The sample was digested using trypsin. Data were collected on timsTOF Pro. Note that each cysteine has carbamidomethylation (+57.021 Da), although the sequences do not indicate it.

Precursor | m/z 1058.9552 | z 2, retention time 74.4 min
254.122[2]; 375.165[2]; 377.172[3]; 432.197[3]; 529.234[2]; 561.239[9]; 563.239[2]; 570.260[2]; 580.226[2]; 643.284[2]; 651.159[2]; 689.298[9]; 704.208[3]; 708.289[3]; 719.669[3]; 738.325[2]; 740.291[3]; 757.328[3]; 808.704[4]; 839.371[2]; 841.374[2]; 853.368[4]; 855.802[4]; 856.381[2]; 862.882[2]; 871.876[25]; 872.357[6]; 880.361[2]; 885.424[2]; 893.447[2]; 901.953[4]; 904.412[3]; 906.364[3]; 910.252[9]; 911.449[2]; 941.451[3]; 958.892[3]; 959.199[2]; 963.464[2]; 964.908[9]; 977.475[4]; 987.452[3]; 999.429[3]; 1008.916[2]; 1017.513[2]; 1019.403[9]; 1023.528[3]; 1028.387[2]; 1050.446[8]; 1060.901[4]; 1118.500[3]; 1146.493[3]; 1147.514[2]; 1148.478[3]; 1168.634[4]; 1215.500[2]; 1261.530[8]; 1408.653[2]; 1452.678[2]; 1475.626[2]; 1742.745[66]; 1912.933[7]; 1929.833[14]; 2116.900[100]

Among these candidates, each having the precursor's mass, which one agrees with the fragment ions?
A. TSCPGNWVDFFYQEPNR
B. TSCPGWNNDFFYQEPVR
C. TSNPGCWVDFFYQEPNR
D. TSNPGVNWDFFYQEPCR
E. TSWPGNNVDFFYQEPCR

E = TSWPGNNVDFFYQEPCR. b and y ion matches: 1 for A, 1 for B, 1 for C, 9 for D and 15 for E.

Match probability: 0.99
Annotated peaks: 375.165 (b_3), 432.197 (y_3), 529.234 (b_5), 561.239 (y_4), 643.284 (b_6), 689.298 (y_5), 740.291 (b_7-NH3), 757.328 (b_7), 839.371 (b_8-NH3), 856.381 (b_8), 862.882 (y_14-H2O 2+), 871.876 (y_14 2+), 964.908 (y_15 2+), 999.429 (y_7), 1050.446 (p-NH3 2+), 1118.500 (b_10), 1146.493 (y_8), 1261.530 (y_9), 1742.745 (y_14), 2116.900 (p)